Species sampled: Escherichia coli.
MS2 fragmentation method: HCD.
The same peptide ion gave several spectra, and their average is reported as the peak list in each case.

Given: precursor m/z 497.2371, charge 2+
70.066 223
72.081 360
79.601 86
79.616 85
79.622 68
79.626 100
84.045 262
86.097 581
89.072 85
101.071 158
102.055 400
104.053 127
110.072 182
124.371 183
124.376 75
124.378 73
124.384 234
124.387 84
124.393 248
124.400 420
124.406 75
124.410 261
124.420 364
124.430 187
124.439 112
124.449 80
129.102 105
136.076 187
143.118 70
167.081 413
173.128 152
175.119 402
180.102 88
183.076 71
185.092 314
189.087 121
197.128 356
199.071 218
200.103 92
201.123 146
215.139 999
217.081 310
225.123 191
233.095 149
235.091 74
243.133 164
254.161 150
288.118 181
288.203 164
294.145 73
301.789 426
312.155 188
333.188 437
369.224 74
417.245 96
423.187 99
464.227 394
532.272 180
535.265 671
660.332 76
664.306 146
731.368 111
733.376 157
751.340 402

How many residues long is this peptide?
It contains 9 residues.

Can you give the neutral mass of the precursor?
Evaluating 2 × (m/z − 1.00728) gives 992.460 Da.

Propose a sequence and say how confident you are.
ELSEAMGTR
Probability correct: 0.99

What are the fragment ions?
84.045: imm(E-H2O); 86.097: imm(L/I); 102.055: a1; 104.053: imm(M); 175.119: y1; 215.139: a2; 225.123: b2-H2O; 243.133: b2; 288.118: int SEA; 312.155: b3-H2O; 333.188: y3; 464.227: y4; 535.265: y5; 664.306: y6; 751.340: y7

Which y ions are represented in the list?
y1, y3, y4, y5, y6 and y7.

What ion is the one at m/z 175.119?
The peak at m/z 175.119 is y1: the last residue (R), charge 1+.